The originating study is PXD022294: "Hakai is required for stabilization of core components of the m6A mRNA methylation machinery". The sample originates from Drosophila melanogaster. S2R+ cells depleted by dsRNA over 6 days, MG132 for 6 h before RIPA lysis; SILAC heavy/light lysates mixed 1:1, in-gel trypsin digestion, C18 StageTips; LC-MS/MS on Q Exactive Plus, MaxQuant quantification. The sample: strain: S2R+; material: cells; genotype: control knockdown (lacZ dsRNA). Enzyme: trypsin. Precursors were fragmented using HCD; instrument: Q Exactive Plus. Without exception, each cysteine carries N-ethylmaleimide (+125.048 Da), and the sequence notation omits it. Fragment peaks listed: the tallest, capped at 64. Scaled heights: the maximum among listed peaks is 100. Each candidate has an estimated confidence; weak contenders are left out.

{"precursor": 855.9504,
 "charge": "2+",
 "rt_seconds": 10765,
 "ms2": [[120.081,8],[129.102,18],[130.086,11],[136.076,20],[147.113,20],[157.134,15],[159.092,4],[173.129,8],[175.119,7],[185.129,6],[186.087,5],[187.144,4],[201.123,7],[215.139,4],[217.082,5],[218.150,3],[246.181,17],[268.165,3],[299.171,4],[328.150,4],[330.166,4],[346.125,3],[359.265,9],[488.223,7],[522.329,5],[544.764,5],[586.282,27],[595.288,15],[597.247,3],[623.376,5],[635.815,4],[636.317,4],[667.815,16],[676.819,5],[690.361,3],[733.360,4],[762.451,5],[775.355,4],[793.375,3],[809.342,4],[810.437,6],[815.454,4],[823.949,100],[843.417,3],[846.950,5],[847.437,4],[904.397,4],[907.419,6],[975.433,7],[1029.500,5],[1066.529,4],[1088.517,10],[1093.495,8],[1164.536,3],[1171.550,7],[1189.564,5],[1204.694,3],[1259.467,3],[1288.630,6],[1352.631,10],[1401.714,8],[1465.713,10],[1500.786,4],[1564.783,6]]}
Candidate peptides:
- M(ox)REWGVEAITYLVK 99%
Mods: oxidation on M1
Formula: C78H123N19O22S
Intensity explained: 75%
Bond coverage: 8 of 13
Taxon: Drosophila melanogaster
Measured neutral mass: 1709.886 Da
Annotated peaks: 129.102 [y_1-18], 130.086 [y_1-17], 136.076 [immonium Y], 147.113 [y_1], 157.134 [int(AI-28)], 159.092 [immonium W], 185.129 [int(AI)], 187.144 [int(IT-28)], 215.139 [int(IT)], 246.181 [y_2], 359.265 [y_3], 488.223 [b_8^2], 522.329 [y_4], 544.764 [b_9^2], 586.282 [b_10-18^2], 595.288 [b_10^2], 623.376 [y_5], 667.815 [b_11-18^2], 676.819 [b_11^2], 733.360 [b_12^2], 775.355 [b_6], 823.949 [precursor-64^2], 846.950 [precursor-18^2], 847.437 [precursor-17^2], 904.397 [b_7], 975.433 [b_8], 1088.517 [b_9], 1171.550 [b_10-18], 1189.564 [b_10], 1288.630 [b_11-64], 1352.631 [b_11], 1401.714 [b_12-64], 1465.713 [b_12], 1500.786 [b_13-64], 1564.783 [b_13]
Apparently also in the isolation window: SLSEEAWNDLM(ox)EAAK/2 at m/z 855.39, with 201.123 [b_2], 218.150 [y_2], 793.375 [y_7], 907.419 [y_8], 1093.495 [y_9], 1164.536 [y_10]